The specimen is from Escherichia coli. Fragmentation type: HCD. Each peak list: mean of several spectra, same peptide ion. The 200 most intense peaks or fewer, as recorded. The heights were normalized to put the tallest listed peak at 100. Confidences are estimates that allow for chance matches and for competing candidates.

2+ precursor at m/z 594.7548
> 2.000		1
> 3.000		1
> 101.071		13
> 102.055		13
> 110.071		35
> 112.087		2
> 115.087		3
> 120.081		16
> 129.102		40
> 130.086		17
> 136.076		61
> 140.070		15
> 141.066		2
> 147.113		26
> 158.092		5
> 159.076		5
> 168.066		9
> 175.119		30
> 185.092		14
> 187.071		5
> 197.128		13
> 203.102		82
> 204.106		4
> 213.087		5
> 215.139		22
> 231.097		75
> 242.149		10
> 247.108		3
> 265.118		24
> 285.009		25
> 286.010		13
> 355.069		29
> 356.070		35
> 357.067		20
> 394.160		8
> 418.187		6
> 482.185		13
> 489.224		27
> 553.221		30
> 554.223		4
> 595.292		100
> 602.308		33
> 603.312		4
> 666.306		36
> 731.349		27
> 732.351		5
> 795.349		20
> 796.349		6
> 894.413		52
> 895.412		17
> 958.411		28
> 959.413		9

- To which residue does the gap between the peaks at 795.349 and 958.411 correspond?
  The observed gap, 163.062, agrees with the residue mass of tyrosine (Y), 163.063.

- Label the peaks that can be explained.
  102.055 imm. E, 112.087 imm. R-NH3, 136.076 imm. Y, 158.092 y1-NH3, 175.119 y1, 203.102 a2, 204.106 a2 isotope, 213.087 b2-H2O, 231.097 b2, 394.160 b3, 418.187 y3-CH4SO, 482.185 y3, 489.224 y4-CH4SO, 553.221 y4, 554.223 y4 isotope, 602.308 y5-CH4SO, 603.312 y5-CH4SO isotope, 666.306 y5, 731.349 y6-CH4SO, 732.351 y6-CH4SO isotope, 795.349 y6, 796.349 y6 isotope, 894.413 y7-CH4SO, 895.412 y7-CH4SO isotope, 958.411 y7, 959.413 y7 isotope

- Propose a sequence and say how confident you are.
  TEYELAC(+57.02)M(+15.99)R (confidence 99%)

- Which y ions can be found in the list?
  y1, y3, y4, y5, y6 and y7.

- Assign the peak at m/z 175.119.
  The identity of the m/z 175.119 peak is y1: the last residue (R), charge 1+.